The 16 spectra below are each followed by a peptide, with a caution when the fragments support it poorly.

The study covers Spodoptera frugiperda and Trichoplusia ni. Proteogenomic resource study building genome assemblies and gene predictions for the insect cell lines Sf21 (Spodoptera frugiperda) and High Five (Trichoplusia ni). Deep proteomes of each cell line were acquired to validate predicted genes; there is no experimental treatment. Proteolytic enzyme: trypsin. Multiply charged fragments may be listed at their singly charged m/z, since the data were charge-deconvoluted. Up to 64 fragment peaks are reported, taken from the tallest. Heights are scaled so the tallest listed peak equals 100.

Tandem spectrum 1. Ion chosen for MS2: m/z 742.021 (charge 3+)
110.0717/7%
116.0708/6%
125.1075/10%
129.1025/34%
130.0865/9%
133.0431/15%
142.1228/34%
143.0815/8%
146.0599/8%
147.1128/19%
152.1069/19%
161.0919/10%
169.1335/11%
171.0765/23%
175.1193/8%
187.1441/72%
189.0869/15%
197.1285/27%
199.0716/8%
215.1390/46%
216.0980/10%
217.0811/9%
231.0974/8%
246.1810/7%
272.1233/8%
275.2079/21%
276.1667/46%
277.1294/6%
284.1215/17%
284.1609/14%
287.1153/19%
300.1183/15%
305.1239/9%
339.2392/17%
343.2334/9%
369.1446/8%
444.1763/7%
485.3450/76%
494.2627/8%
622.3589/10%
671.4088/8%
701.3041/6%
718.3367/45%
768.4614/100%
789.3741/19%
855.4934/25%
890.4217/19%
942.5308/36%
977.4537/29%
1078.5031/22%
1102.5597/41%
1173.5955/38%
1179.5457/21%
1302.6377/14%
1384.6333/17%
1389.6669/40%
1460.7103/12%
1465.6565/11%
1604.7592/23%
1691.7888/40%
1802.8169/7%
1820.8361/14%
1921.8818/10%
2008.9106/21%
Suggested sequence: no reliable match
Measured neutral mass: 2223.041 Da

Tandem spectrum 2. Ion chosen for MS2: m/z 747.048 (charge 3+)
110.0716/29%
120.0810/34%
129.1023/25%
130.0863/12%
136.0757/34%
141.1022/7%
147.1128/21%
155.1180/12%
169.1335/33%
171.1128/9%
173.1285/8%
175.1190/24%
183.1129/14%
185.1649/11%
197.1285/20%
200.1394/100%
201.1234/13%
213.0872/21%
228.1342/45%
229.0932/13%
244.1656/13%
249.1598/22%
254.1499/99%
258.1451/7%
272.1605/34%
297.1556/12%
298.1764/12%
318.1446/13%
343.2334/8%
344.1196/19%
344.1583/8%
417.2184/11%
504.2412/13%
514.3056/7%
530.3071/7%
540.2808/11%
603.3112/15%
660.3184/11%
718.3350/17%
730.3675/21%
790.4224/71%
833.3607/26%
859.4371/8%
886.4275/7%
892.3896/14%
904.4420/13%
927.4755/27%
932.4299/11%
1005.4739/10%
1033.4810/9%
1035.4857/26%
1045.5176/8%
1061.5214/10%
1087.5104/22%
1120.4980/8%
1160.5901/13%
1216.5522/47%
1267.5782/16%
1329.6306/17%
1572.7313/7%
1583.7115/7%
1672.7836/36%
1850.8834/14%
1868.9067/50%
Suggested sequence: unidentified
Measured neutral mass: 2238.122 Da

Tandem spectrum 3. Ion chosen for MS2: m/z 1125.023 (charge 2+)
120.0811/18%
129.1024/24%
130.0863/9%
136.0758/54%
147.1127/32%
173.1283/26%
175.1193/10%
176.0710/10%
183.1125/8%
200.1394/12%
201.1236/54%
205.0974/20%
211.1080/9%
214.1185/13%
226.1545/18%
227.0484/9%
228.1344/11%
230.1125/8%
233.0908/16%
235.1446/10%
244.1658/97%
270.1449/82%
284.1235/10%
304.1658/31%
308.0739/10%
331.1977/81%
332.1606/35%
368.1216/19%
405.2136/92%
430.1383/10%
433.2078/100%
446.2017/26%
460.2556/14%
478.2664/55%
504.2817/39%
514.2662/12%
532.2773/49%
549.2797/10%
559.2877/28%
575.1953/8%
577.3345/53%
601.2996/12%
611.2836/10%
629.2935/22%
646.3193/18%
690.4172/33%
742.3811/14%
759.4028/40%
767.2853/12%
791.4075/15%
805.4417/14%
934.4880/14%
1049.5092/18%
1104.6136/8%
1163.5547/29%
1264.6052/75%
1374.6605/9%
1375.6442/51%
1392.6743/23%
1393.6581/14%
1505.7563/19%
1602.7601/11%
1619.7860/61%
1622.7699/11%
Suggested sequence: not identified
Measured neutral mass: 2248.031 Da

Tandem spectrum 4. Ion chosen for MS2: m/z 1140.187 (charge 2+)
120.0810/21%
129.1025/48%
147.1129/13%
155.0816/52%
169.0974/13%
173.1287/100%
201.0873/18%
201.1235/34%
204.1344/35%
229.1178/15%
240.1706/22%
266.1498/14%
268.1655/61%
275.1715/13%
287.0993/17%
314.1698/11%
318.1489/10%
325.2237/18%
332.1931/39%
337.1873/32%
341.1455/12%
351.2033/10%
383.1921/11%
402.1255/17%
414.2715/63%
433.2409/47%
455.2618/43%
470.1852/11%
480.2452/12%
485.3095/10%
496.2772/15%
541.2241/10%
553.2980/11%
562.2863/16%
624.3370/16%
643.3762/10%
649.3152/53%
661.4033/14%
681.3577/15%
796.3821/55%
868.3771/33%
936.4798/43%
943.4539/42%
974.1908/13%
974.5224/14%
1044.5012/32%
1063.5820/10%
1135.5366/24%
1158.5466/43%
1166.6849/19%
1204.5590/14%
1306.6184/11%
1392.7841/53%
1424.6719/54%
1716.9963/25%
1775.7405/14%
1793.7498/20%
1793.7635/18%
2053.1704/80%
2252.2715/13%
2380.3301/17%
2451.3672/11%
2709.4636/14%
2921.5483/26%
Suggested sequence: KATLQTLRTLTRPLVTNQPK (60%)
Measured neutral mass: 2278.359 Da
Matched peaks: {"129.10": "y1-18", "147.11": "y1", "414.27": "b4", "643.38": "b6"}

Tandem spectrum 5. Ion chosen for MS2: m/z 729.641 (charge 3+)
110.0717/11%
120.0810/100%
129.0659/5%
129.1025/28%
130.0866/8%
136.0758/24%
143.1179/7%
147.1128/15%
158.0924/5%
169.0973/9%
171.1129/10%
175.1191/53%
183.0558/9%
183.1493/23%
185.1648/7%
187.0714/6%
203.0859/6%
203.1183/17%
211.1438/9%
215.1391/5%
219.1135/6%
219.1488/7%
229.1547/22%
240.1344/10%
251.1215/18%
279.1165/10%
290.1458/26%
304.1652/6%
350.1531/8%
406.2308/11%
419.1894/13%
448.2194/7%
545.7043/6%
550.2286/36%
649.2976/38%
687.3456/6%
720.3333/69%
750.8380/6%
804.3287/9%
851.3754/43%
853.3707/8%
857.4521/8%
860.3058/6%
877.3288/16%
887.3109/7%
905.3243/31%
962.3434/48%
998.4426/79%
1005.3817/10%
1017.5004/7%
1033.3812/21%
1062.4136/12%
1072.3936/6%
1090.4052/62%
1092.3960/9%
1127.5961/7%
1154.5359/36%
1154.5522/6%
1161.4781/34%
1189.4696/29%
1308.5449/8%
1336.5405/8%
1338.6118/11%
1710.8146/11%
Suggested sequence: no reliable match
Measured neutral mass: 2185.901 Da

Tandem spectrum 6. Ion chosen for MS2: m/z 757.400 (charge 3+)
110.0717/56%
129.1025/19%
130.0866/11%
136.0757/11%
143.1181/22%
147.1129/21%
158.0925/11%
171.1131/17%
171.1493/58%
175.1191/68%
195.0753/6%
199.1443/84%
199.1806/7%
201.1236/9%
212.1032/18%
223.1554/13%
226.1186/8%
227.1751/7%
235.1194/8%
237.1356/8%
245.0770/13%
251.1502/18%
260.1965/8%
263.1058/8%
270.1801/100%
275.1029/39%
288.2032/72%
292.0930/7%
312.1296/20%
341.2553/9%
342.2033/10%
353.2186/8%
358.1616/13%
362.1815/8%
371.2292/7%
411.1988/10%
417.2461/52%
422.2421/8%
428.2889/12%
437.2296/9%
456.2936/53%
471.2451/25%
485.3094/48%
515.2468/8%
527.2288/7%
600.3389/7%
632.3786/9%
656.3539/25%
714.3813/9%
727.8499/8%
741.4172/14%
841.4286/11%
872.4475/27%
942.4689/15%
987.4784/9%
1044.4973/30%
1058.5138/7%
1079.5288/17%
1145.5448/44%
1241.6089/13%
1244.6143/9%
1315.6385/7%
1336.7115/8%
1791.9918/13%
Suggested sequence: LEKGDVLVTVATGPLSDAEAER (75%)
Measured neutral mass: 2269.178 Da
Matched peaks: {"158.09": "y1-17", "175.12": "y1", "353.22": "b3-18", "371.23": "b3", "987.48": "y9", "1044.50": "y10", "1145.54": "y11", "1315.64": "y13"}

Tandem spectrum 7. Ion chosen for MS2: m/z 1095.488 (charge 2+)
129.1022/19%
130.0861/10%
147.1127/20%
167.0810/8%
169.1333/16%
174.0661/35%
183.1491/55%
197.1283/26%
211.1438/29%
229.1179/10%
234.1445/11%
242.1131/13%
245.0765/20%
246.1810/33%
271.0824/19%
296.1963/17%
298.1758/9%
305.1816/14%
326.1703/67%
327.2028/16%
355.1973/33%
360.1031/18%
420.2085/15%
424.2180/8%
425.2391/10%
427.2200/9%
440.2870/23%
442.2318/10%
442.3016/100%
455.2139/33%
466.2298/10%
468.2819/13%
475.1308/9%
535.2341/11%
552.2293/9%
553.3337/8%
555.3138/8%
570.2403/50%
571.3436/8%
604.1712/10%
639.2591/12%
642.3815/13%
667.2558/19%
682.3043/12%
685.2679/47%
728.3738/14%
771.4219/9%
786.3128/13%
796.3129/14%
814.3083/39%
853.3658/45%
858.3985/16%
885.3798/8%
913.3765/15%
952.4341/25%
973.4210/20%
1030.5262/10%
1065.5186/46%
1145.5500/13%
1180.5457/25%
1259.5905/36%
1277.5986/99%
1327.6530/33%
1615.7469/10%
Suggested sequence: no confident match
Measured neutral mass: 2188.961 Da

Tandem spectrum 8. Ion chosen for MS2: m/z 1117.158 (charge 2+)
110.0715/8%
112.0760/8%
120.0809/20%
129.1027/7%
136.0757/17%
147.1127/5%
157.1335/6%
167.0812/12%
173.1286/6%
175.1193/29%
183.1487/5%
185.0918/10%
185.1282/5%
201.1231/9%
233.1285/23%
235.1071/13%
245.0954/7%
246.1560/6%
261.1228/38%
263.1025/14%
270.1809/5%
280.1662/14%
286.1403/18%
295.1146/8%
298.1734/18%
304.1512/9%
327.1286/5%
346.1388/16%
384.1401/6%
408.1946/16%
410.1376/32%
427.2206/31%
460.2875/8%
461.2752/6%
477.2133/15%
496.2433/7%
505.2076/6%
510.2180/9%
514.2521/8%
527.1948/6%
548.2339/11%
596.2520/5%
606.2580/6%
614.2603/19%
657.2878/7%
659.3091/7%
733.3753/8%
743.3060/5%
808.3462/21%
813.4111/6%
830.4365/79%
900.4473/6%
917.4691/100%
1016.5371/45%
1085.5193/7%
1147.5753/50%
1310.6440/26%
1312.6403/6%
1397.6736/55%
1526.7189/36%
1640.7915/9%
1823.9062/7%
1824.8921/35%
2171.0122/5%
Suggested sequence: no reliable match
Measured neutral mass: 2232.301 Da

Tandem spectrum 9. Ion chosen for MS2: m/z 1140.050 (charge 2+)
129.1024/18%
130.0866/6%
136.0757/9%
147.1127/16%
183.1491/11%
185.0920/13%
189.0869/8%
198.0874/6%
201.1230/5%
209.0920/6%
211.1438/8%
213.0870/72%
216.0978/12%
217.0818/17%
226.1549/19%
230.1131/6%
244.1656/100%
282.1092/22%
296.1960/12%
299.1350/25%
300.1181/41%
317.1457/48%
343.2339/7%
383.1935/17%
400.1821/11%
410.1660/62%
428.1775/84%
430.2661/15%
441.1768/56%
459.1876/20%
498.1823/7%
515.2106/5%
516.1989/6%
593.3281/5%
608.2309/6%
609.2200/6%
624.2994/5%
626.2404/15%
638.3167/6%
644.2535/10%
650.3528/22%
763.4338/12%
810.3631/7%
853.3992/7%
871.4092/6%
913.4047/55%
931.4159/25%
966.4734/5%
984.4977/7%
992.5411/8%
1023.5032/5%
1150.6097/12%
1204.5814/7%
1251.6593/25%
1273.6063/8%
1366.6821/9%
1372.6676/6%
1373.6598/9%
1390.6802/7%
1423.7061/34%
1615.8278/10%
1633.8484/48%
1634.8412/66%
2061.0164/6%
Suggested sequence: QRQQELEQALQESSQFSDK (15%) or QETLYDYKEQKYGYEPPK (15%)
Measured neutral mass: 2278.085 Da
Matched peaks for the first candidate: {"129.10": "y1-18", "130.09": "y1-17", "147.11": "y1", "624.30": "y5", "1023.50": "b8-17"}

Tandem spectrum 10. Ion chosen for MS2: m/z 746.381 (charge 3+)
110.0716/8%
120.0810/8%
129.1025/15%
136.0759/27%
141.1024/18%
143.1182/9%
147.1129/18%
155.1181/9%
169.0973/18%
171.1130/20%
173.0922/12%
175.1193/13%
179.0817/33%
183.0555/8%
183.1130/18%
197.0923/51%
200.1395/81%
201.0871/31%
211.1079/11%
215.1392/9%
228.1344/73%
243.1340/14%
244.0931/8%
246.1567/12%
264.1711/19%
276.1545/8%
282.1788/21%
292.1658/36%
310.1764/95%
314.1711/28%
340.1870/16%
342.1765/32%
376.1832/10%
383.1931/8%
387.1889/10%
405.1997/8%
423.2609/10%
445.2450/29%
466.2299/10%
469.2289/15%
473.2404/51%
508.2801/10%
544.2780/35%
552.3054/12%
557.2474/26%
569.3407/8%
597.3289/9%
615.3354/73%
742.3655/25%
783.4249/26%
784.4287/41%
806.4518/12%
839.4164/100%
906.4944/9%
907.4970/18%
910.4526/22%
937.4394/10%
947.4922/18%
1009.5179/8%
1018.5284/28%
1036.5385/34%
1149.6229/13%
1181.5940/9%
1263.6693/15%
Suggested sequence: unknown
Measured neutral mass: 2236.121 Da

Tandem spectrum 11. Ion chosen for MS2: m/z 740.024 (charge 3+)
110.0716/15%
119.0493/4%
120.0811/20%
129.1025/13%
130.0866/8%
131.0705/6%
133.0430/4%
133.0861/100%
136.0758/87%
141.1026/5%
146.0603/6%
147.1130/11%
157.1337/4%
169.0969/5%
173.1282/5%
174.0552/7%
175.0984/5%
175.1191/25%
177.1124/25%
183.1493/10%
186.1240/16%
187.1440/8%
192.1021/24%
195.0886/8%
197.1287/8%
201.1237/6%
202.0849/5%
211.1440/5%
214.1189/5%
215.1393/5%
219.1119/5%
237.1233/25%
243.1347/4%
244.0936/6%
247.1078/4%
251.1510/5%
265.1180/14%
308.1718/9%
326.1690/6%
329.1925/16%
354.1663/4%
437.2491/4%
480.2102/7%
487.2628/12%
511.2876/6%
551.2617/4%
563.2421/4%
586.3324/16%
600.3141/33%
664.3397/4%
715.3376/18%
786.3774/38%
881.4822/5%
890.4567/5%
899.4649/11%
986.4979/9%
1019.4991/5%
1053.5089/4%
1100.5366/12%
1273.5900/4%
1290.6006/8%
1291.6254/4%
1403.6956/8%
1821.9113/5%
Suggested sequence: SNHGSDASLRQFEQLEEAAK isolated at M+1 (25%) or QQTDEIANIYPNSENKPEK (20%)
Measured neutral mass: 2217.050 Da (M+1 peak)
Matched peaks for the first candidate: {"110.07": "immonium H", "120.08": "immonium F", "129.10": "y1-18", "130.09": "y1-17", "147.11": "y1", "201.12": "y2-17", "202.08": "b2", "715.34": "b13^2+", "1821.91": "y16"}

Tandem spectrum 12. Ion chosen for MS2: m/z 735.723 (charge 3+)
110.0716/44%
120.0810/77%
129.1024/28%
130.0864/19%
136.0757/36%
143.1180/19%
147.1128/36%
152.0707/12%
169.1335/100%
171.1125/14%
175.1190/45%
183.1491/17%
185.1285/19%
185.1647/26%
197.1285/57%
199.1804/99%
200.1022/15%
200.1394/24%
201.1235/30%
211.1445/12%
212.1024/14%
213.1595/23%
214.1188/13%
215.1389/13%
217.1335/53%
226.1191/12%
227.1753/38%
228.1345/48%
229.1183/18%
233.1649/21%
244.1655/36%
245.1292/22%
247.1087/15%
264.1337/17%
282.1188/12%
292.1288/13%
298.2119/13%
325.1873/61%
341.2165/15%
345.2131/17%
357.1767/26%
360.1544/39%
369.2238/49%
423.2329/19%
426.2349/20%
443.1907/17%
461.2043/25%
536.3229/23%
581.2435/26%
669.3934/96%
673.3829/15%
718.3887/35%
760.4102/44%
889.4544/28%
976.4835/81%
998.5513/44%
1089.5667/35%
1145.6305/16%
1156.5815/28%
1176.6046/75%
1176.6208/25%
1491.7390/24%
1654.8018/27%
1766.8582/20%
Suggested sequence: no confident match
Measured neutral mass: 2204.147 Da

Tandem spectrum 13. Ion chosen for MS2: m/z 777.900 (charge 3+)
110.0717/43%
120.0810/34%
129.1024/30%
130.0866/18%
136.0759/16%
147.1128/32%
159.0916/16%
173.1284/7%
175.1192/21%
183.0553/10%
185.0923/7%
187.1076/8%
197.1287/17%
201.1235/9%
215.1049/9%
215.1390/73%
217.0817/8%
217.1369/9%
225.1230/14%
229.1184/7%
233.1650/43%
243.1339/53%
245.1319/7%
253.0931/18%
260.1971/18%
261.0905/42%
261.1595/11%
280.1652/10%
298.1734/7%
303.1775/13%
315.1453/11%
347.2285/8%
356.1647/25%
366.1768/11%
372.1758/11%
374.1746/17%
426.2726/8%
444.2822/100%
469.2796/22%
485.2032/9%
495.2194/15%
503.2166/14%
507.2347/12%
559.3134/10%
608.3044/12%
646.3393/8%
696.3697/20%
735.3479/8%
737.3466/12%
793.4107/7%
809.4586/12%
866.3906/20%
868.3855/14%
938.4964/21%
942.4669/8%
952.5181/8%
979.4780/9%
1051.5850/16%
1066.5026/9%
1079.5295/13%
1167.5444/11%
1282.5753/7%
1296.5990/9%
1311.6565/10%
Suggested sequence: not identified
Measured neutral mass: 2330.678 Da

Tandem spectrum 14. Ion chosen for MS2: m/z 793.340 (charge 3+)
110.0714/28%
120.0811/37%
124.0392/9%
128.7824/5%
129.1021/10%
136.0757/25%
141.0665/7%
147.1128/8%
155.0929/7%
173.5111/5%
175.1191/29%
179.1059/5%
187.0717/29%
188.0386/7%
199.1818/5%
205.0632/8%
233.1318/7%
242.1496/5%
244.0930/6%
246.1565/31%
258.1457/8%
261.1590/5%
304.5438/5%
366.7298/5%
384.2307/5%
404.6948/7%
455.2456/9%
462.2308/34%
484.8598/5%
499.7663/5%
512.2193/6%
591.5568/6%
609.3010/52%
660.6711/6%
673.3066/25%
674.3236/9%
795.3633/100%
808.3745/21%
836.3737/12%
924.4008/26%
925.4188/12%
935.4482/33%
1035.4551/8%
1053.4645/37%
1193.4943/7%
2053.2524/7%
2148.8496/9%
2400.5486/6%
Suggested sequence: unassigned
Measured neutral mass: 2376.998 Da

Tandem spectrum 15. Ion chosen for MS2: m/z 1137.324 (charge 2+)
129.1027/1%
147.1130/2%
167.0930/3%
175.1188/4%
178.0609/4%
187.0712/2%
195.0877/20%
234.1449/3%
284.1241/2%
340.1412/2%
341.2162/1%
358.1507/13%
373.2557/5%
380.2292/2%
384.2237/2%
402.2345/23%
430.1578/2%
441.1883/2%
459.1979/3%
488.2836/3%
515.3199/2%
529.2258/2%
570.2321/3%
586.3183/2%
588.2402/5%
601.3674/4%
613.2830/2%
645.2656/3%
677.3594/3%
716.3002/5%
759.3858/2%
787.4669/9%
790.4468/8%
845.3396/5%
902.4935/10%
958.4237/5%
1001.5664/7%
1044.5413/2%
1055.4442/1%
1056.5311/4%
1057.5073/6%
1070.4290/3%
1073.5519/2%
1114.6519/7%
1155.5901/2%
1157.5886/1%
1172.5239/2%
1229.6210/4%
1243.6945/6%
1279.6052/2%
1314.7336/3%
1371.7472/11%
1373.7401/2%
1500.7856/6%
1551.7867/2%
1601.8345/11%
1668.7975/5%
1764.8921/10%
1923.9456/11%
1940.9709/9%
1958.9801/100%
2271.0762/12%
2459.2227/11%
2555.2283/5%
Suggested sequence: no reliable match
Measured neutral mass: 2272.633 Da

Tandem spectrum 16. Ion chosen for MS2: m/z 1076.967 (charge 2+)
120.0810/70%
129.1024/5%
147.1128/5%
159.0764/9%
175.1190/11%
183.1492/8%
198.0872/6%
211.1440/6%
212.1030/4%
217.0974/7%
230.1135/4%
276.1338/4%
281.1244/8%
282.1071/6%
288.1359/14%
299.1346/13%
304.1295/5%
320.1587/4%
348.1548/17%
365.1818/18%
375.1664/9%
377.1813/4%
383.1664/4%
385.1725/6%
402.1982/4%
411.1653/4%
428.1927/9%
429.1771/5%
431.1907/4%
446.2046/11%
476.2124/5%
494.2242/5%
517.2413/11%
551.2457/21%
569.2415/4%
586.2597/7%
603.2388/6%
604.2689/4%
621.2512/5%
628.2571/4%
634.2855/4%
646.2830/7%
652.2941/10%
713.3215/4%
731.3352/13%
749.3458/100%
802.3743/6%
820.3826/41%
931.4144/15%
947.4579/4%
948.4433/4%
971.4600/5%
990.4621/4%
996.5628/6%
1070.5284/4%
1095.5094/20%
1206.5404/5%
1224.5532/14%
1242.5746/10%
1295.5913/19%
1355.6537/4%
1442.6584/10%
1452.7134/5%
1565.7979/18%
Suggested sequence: no reliable match
Measured neutral mass: 2151.919 Da